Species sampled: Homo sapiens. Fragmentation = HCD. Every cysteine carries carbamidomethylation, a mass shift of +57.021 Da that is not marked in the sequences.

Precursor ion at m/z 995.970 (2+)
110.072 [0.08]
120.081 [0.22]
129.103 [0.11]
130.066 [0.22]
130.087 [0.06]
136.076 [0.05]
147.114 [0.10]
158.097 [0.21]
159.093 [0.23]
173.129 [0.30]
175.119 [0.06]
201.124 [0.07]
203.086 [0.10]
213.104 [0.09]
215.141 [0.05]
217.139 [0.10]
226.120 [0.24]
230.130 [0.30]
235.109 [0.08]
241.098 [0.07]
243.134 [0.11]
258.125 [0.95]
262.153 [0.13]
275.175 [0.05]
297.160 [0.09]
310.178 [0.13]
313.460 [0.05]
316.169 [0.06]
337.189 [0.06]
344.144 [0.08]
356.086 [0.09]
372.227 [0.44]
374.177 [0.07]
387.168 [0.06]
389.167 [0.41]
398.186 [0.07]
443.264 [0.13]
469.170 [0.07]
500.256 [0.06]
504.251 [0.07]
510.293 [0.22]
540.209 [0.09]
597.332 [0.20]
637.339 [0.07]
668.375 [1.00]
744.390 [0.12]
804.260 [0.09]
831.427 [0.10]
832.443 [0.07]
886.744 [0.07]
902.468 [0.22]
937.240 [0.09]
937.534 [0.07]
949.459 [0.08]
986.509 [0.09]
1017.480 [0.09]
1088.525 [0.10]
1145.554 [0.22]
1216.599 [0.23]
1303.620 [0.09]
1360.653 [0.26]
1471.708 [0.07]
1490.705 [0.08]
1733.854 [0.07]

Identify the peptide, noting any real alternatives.
WAMLEGSAGADASFSSLYK (prob. 99%)

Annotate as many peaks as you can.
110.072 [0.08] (?)
120.081 [0.22] (Imm-F)
129.103 [0.11] (y1-H2O)
130.066 [0.22] (?)
130.087 [0.06] (y1-NH3)
136.076 [0.05] (Imm-Y)
147.114 [0.10] (y1)
158.097 [0.21] (?)
159.093 [0.23] (Imm-W)
173.129 [0.30] (internal-SL-CO)
175.119 [0.06] (?)
201.124 [0.07] (internal-SL)
203.086 [0.10] (internal-AM)
213.104 [0.09] (?)
215.141 [0.05] (internal-LE-CO)
217.139 [0.10] (?)
226.120 [0.24] (?)
230.130 [0.30] (a2)
235.109 [0.08] (internal-SF)
241.098 [0.07] (?)
243.134 [0.11] (internal-LE)
258.125 [0.95] (b2)
262.153 [0.13] (?)
275.175 [0.05] (?)
297.160 [0.09] (?)
310.178 [0.13] (y2)
313.460 [0.05] (?)
316.169 [0.06] (internal-AML)
337.189 [0.06] (?)
344.144 [0.08] (?)
356.086 [0.09] (?)
372.227 [0.44] (?)
374.177 [0.07] (internal-MLE)
387.168 [0.06] (?)
389.167 [0.41] (b3)
398.186 [0.07] (?)
443.264 [0.13] (?)
469.170 [0.07] (?)
500.256 [0.06] (?)
504.251 [0.07] (?)
510.293 [0.22] (y4)
540.209 [0.09] (?)
597.332 [0.20] (y5)
637.339 [0.07] (?)
668.375 [1.00] (?)
744.390 [0.12] (y6)
804.260 [0.09] (?)
831.427 [0.10] (y7)
832.443 [0.07] (?)
886.744 [0.07] (?)
902.468 [0.22] (y8)
937.240 [0.09] (?)
937.534 [0.07] (?)
949.459 [0.08] (?)
986.509 [0.09] (?)
1017.480 [0.09] (y9)
1088.525 [0.10] (y10)
1145.554 [0.22] (y11)
1216.599 [0.23] (y12)
1303.620 [0.09] (y13)
1360.653 [0.26] (y14)
1471.708 [0.07] (?)
1490.705 [0.08] (?)
1733.854 [0.07] (?)

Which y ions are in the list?
y1, y2, y4, y5, y6, y7, y8, y9, y10, y11, y12, y13 and y14.

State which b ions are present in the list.
b2 and b3.

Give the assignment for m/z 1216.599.
That's y12 at m/z 1216.599, in other words the last 12 residues (AGADASFSSLYK), charge 1+.